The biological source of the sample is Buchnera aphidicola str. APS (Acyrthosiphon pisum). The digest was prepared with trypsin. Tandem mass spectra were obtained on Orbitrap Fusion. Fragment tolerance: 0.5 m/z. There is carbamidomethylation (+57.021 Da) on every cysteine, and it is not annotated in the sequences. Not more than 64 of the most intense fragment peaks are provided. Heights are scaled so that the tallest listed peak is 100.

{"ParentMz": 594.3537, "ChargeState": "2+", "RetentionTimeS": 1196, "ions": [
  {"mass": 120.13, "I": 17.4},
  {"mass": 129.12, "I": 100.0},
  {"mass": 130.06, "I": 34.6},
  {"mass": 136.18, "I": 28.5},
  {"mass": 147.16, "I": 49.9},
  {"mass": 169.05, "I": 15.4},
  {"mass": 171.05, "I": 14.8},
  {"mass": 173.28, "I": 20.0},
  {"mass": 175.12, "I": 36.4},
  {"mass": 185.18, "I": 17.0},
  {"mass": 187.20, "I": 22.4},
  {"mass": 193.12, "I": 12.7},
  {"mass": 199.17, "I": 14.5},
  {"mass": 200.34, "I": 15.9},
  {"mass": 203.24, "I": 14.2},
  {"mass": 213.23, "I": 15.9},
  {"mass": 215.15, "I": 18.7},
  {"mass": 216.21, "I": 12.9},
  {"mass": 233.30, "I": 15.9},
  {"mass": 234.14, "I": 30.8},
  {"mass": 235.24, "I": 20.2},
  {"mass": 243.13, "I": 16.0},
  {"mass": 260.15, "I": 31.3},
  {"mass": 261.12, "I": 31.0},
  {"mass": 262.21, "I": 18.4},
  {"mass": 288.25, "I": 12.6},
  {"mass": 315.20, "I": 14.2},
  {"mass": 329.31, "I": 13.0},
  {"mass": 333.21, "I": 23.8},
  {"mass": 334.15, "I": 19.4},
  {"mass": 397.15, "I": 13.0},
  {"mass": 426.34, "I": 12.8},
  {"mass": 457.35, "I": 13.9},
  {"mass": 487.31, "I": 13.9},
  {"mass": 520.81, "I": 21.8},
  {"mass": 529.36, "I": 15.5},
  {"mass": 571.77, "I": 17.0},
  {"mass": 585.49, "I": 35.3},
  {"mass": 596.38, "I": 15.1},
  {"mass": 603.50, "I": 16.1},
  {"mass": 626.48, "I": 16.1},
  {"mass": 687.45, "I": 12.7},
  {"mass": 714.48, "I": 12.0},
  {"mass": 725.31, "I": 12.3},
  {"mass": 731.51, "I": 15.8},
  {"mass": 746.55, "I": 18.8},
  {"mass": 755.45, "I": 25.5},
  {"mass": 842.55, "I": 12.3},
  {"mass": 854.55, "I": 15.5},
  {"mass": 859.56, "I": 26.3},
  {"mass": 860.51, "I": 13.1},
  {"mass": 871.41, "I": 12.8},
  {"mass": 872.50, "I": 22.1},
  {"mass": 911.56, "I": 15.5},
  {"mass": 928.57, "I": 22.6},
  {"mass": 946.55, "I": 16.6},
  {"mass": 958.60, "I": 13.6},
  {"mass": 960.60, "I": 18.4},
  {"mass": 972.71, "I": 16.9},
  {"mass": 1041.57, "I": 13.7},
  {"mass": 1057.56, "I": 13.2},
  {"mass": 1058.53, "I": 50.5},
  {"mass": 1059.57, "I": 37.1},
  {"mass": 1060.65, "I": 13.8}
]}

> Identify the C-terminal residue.
Lysine, K.

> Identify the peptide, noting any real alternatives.
KSIQQLTEIK
Confidence: 99%

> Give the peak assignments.
y1 = 147.16, y2 = 260.15, y5 = 603.50, y6 = 731.51, y7 = 859.56, y8 = 972.71, b3 = 329.31, b4 = 457.35, b8 = 928.57, b9 = 1041.57, y1-H2O = 129.12, y2-NH3 = 243.13, y6-NH3 = 714.48, y7-NH3 = 842.55, b2-NH3 = 199.17, b8-NH3 = 911.56, p-H2O^2 = 585.49, y7 13C = 860.51

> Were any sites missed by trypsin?
No cut occurred after K1, so the count is 1.

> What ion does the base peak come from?
It is y1-H2O at m/z 129.12: the last residue (K), charge 1+ after loss of water.